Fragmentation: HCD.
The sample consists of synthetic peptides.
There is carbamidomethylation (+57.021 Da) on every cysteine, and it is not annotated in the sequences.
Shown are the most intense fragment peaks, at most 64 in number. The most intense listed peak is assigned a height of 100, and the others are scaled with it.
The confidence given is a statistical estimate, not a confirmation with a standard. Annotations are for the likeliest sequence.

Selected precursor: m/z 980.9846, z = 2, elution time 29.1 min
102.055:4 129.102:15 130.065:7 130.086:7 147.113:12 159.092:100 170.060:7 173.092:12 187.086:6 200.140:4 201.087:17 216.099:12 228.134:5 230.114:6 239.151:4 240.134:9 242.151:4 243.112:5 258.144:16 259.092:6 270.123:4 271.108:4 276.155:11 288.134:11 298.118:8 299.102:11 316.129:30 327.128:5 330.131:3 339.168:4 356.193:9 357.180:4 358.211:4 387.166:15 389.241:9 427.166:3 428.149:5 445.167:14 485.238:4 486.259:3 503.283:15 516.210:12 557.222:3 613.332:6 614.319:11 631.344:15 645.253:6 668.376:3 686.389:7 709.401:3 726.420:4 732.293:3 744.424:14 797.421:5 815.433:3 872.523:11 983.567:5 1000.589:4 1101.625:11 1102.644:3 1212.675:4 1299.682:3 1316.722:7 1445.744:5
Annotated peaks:
mz,ion
147.113,y1+
276.155,y2+
389.241,y3+
503.283,y4+
631.344,y5+
744.424,y6+
872.523,y7+
1000.589,y8+
1101.625,y9+
1316.722,y11+
1445.744,y12+
201.087,b2+
387.166,b3+
516.210,b4+
645.253,b5+
732.293,b6+
129.102,y1-H2O+
130.086,y1-NH3+
258.144,y2-H2O+
486.259,y4-NH3+
613.332,y5-H2O+
614.319,y5-NH3+
726.420,y6-H2O+
983.567,y8-NH3+
1212.675,y10-NH3+
1299.682,y11-NH3+
173.092,a2+
200.140,int(NL-CO)
216.099,int(SQ)
228.134,int(NL)
230.114,int(QT)
242.151,int(IQ)
243.112,int(QN)
259.092,int(EE)
288.134,int(EW-CO)
298.118,int(EW-H2O)
316.129,int(EW)
339.168,int(NLE-H2O)
356.193,int(IQN)
357.180,int(NLE)
358.211,int(TQK)
485.238,int(QNLE)
102.055,immonium E
159.092,immonium W
Likeliest peptide: AEWEESQTQKIQNLEK
Confidence: confident, 99%
PTMs: none
Molecular formula: C84H133N23O31
Calculated mass: 1959.9538 Da
Intensity explained: 81%
Backbone bonds with an ion: 14 of 15
Order taken from the database: A1-E2